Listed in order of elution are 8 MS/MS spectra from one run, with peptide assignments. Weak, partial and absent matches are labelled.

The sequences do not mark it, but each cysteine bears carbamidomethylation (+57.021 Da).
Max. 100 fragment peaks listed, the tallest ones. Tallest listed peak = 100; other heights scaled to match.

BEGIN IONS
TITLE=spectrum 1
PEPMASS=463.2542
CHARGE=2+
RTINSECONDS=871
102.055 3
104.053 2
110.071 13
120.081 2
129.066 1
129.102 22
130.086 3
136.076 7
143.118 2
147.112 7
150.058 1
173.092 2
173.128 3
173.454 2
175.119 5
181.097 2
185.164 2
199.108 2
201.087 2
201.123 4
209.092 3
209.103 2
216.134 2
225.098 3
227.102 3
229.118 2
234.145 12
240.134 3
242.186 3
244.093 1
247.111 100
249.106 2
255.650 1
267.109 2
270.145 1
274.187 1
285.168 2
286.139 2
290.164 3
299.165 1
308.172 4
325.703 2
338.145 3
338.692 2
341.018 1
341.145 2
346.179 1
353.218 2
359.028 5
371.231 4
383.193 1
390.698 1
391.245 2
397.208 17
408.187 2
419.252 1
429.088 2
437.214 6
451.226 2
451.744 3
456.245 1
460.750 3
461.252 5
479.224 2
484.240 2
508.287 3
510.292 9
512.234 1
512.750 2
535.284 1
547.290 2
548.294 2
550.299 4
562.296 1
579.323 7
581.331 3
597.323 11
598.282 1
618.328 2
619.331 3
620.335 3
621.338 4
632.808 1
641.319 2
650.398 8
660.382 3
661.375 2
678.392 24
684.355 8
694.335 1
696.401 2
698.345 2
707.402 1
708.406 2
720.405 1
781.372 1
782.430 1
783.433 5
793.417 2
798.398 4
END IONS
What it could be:
1) SKEKFER at M+2, probability 0.50
Annotated peaks:
102.055: E immonium
120.081: F immonium
175.119: y1+
199.108: b2-NH3+
216.134: b2+
290.164: y4++
346.179: y5-NH3++
451.226: y3+
456.245: b4-NH3+
562.296: y4-NH3+
579.323: y4+
620.335: b5+
621.338: b5+ iso1

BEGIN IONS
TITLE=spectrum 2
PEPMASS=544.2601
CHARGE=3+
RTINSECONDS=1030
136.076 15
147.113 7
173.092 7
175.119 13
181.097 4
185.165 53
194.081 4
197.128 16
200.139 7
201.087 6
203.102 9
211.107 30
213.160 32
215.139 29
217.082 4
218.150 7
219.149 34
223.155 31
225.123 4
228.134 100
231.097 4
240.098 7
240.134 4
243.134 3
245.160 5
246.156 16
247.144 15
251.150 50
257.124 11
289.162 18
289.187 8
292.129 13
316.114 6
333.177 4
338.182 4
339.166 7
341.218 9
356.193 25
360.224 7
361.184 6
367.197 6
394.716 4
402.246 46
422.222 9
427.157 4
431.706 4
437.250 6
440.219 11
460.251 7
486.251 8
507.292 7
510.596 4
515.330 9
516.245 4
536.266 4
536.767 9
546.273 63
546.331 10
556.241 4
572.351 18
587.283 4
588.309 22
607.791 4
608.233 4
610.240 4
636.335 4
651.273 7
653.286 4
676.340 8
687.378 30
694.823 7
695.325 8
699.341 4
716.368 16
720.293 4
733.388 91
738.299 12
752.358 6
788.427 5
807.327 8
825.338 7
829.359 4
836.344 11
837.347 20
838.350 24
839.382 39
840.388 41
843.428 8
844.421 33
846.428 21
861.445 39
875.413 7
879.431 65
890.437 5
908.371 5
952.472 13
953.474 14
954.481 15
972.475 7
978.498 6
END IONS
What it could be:
1) EISSHDSSTN[+0.9840]GLINR, probability 0.90
Modified residues: deamidation on N10 | Formula: C65H107N21O28 | Calculated monoisotopic mass: 1629.7594 Da | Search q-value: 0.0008 | Taxon: Escherichia coli
Annotated peaks:
175.119: y1+
215.139: a2+
225.123: b2-H2O+
243.134: b2+
289.162: y2+
394.716: y7++
402.246: y3+
515.330: y4+
572.351: y5+
607.791: y11++
651.273: b6-H2O+
687.378: y6+
694.823: y13++
695.325: y13++ iso1
738.299: b7-H2O+
788.427: y7+
825.338: b8-H2O+

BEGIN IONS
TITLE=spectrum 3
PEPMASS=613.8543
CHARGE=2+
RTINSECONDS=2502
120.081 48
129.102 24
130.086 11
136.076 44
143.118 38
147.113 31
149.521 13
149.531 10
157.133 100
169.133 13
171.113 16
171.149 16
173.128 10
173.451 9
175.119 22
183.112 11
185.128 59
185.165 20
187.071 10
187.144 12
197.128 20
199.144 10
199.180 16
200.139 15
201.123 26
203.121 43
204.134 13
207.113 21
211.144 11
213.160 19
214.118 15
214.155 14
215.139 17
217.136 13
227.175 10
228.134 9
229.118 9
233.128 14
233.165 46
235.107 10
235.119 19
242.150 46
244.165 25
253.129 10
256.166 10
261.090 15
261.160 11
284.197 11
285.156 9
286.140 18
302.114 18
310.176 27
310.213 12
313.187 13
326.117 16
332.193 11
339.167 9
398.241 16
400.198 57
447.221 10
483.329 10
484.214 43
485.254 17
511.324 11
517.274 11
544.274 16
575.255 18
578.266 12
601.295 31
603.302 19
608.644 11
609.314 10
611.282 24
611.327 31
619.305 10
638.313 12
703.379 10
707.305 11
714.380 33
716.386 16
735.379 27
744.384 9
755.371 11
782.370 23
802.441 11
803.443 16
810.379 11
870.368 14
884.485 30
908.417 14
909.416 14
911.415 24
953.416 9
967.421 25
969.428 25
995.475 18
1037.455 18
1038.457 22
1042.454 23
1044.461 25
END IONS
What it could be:
1) ALVNLNPEQVK at M+2, probability 0.55
Annotated peaks:
129.102: y1-H2O+
130.086: y1-NH3+
147.113: y1+
157.133: a2+
185.128: b2+
284.197: b3+
398.241: b4+
483.329: a5+
511.324: b5+
714.380: y6+

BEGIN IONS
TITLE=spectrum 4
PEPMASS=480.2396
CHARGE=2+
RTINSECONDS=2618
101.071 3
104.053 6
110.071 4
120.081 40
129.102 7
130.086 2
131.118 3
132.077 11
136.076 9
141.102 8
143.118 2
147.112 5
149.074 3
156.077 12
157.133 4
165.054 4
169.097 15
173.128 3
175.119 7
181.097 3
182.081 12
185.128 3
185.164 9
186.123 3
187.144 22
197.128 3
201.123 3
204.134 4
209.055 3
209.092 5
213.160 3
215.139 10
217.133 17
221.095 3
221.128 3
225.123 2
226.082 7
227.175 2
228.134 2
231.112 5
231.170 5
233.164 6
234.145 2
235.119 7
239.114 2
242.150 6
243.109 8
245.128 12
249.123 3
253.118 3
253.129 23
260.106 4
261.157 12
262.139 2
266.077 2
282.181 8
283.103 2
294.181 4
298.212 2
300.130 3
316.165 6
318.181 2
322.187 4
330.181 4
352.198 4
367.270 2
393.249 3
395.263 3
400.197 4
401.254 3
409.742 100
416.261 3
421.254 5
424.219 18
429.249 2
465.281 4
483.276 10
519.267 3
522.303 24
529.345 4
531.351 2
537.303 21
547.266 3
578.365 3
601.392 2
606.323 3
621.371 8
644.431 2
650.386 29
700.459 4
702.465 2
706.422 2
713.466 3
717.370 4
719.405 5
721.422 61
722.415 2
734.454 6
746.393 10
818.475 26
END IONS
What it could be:
1) NQGLFFPH, probability 0.85
Modified residues: none | Formula: C46H62N12O11 | Calculated monoisotopic mass: 958.4661 Da | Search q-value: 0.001 | Taxon: Escherichia coli
Annotated peaks:
101.071: Q immonium
110.071: H immonium
120.081: F immonium
156.077: y1+
226.082: b2-NH3+
235.119: y2-H2O+
243.109: b2+
253.129: y2+
283.103: b3-NH3+
300.130: b3+
400.197: y3+
547.266: y4+
717.370: y6+

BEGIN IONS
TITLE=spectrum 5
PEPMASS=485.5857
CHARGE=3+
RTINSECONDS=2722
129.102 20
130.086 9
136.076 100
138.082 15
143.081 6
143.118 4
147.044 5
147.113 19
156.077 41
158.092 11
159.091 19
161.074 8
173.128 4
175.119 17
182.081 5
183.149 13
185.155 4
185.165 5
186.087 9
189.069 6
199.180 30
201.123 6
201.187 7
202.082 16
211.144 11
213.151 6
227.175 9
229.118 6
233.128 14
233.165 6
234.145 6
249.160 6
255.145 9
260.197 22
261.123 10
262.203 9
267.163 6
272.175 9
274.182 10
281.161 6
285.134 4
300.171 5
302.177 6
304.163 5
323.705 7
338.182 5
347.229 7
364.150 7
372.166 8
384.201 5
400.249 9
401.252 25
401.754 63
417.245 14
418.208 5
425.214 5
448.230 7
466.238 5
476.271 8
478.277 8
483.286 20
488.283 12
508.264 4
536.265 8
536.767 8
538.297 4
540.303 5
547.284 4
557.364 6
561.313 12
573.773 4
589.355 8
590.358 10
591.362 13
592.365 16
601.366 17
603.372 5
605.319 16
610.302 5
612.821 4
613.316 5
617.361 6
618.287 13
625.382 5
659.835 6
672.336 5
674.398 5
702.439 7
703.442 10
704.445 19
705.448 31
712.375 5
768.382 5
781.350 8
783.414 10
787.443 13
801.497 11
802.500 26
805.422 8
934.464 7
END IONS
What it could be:
1) LPVHNIYAEYVH, probability 0.90
Modified residues: none | Formula: C69H99N17O18 | Calculated monoisotopic mass: 1453.7354 Da | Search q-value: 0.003 | Taxon: Escherichia coli
Annotated peaks:
136.076: Y immonium
156.077: y1+
183.149: a2+
211.144: b2+
255.145: y2+
281.161: b5++
418.208: y3+
561.313: b5+
618.287: y5+
674.398: b6+
781.350: y6+

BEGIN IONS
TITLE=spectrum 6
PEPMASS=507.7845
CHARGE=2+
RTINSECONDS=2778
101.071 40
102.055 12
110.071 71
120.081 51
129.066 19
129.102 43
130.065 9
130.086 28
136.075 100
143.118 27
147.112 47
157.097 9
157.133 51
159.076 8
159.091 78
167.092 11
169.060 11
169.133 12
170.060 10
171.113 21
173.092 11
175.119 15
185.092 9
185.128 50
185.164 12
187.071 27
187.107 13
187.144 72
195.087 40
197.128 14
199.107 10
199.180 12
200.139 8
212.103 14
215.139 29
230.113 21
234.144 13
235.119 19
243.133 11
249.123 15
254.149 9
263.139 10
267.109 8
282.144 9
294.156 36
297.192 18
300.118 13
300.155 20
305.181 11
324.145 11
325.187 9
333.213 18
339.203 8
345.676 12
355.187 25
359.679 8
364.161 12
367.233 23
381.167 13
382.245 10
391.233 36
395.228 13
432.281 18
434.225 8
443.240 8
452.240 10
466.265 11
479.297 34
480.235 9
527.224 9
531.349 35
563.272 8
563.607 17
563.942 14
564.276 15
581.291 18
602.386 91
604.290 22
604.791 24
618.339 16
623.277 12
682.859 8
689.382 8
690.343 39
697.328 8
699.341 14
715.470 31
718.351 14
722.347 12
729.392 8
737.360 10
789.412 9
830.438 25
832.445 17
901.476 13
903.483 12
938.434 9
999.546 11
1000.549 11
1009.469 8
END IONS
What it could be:
1) IATSYPHLL, probability 0.75
Annotated peaks:
110.071: H immonium
136.075: Y immonium
157.133: a2+
185.128: b2+
382.245: y3+
479.297: y4+
729.392: y6+
830.438: y7+
901.476: y8+

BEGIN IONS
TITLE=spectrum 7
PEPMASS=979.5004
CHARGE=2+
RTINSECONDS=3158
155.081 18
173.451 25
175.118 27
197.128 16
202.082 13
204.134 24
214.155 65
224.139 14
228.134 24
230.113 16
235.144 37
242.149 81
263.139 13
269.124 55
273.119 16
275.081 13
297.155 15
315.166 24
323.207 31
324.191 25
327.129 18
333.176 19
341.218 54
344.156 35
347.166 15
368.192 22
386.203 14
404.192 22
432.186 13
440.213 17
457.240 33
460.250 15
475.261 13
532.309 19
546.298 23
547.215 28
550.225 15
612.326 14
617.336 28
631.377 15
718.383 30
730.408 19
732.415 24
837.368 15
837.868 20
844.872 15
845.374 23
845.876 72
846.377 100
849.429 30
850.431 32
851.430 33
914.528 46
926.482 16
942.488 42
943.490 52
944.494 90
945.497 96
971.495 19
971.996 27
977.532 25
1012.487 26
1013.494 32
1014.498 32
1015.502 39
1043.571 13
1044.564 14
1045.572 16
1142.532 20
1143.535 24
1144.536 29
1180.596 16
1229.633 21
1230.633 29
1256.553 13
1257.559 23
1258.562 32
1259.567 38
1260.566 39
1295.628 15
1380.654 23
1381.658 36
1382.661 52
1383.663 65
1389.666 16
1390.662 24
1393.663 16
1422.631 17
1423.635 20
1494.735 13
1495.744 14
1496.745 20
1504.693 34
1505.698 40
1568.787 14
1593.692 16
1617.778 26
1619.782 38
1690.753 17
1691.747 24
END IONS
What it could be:
1) QIVLN[+0.9840]CGEEPSVVANTVK, probability 0.99
Modified residues: deamidation on N5 | Formula: C83H140N22O30S | Calculated monoisotopic mass: 1956.9826 Da | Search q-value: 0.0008 | Taxon: Escherichia coli
Annotated peaks:
214.155: a2+
224.139: b2-H2O+
242.149: b2+
323.207: b3-H2O+
324.191: b3-NH3+
341.218: b3+
532.309: y5+
631.377: y6+
914.528: y9+
1043.571: y10+
1229.633: y12+
1230.633: y12+ iso1
1389.666: y13+
1390.662: y13+ iso1
1504.693: y14+
1505.698: y14+ iso1
1617.778: y15+

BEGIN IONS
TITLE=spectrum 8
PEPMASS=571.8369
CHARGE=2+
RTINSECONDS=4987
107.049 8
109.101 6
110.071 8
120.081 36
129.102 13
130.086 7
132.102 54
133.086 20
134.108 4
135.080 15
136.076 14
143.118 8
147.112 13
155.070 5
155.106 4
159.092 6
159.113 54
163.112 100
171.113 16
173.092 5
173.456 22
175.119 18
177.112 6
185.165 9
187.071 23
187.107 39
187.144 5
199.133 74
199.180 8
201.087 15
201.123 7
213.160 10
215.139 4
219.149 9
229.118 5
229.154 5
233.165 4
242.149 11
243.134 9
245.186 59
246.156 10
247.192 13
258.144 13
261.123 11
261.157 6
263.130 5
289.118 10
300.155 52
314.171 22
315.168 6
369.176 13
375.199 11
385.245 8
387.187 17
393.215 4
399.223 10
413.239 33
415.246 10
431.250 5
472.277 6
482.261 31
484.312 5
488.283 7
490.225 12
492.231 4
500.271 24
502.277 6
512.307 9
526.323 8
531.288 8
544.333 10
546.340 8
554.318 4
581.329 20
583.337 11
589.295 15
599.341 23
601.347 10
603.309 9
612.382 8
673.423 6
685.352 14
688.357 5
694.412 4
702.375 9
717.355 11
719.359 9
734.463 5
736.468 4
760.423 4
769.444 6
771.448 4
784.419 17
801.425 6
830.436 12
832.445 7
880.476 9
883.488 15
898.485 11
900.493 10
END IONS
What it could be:
1) SVAELVIGELL, probability 0.99
Modified residues: none | Formula: C52H91N11O17 | Calculated monoisotopic mass: 1141.6594 Da | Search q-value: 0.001 | Taxon: Escherichia coli
Annotated peaks:
132.102: y1+
159.113: a2+
187.107: b2+
245.186: y2+
258.144: b3+
300.155: internal VAE
314.171: internal AEL
369.176: b4-H2O+
387.187: b4+
399.223: internal VIGE
413.239: y4-H2O+
431.250: y4+
472.277: a5+
482.261: b5-H2O+
500.271: b5+
526.323: y5-H2O+
544.333: y5+
581.329: b6-H2O+
599.341: b6+
694.412: b7-H2O+
769.444: b8+
880.476: b9-H2O+
898.485: b9+

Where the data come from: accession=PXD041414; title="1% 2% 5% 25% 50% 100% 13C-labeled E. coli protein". In terms of species, the sample is from Escherichia coli. The sample: material: cells; medium: M9 minimal medium with glucose; extract: TCA-acetone protein extract, FASP tryptic digest; treatment: 13C-glucose labelling; dose: 5% 13C atom abundance. Proteins were digested with trypsin. Instrument: Orbitrap Fusion (fragmentation by HCD).